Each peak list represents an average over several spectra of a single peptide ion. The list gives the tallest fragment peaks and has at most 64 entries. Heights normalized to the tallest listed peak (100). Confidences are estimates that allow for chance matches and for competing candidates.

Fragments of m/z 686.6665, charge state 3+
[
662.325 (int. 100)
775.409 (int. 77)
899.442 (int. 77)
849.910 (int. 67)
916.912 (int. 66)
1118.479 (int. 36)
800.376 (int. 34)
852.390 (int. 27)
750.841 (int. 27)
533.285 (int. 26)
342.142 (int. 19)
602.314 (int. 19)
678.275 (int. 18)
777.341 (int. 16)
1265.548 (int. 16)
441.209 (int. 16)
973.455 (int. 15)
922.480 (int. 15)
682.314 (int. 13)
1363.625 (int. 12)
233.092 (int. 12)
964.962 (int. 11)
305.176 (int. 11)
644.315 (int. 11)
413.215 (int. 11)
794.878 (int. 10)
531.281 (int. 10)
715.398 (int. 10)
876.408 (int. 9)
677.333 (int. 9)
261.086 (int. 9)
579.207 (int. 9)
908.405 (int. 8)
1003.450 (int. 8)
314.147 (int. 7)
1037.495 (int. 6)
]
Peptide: EMVVVHPDNDFLEDITGK [99%]
Mods: none | Explained intensity: 72% | Order taken from the database: P7-N9, D14-I15, T16-K18
Peak annotations:
233.092,a2
261.086,b2
305.176,y3
342.142,b3-18
441.209,b4-18
533.285,y5
644.315,y6-18
662.325,y6
677.333,b6-18
682.314,y12^2
750.841,y13^2
775.409,y7
800.376,y14^2
849.910,y15^2
899.442,y16^2
922.480,y8
964.962,y17^2
1003.450,b9-18
1037.495,y9
1118.479,b10-18
1265.548,b11-18
1363.625,y12

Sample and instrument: Origin (species): Zea mays. The experiment used CID for fragmentation.